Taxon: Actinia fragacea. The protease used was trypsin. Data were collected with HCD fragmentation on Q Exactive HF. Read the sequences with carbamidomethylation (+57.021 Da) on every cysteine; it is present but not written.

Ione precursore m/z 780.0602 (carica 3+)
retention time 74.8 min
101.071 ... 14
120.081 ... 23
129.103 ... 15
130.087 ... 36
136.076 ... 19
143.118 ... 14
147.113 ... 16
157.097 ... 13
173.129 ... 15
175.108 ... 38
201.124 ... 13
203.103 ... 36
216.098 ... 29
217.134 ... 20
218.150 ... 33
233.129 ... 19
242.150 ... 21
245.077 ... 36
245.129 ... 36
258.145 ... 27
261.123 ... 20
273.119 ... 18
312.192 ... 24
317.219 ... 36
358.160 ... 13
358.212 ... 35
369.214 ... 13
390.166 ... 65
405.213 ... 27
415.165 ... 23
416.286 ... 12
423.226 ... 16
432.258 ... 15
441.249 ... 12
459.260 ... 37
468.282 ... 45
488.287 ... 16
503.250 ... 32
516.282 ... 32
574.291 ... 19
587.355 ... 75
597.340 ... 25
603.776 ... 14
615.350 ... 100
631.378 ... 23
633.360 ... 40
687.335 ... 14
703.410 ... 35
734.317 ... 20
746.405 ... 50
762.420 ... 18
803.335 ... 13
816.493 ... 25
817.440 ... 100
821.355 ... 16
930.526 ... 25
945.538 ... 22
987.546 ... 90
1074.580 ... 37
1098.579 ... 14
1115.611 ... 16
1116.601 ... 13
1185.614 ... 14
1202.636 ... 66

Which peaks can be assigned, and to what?
| m/z | ion |
|---|---|
| 147.113 | y(1) +K |
| 218.150 | y(2) +A |
| 317.219 | y(3) +V |
| 416.286 | y(4) +V |
| 631.378 | y(6) +NT |
| 746.405 | y(7) +D |
| 817.440 | y(8) +A |
| 930.526 | y(9) +L |
| 987.546 | y(10) +G |
| 1115.611 | y(11) +Q |
| 1202.636 | y(12) +S |
| 203.103 | b(2) +TT |
| 129.103 | y(1)-H2O |
| 130.087 | y(1)-NH3 |
| 201.124 | y(2)-NH3 |
| 1098.579 | y(11)-NH3 |
| 1185.614 | y(12)-NH3 |
| 687.335 | b(6)-H2O |
| 175.108 | a(2) |
| 242.150 | int(GLA) |
| 273.119 | int(SQG) |
| 390.166 | int(PYE) |
| 503.250 | int(PYEI) |
| 574.291 | int(PYEIA) |
| 734.317 | int(PYEIAC) |
| 101.071 | imm Q |
| 136.076 | imm Y |

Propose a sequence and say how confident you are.
* TTPYEIACSISQGLADNTVVAK - 99%

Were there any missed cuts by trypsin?
No, none.

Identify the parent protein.
threonine--tRNA ligase (LOC116290783, A0A6P8HM74, Actinia tenebrosa), residues 128 to 149.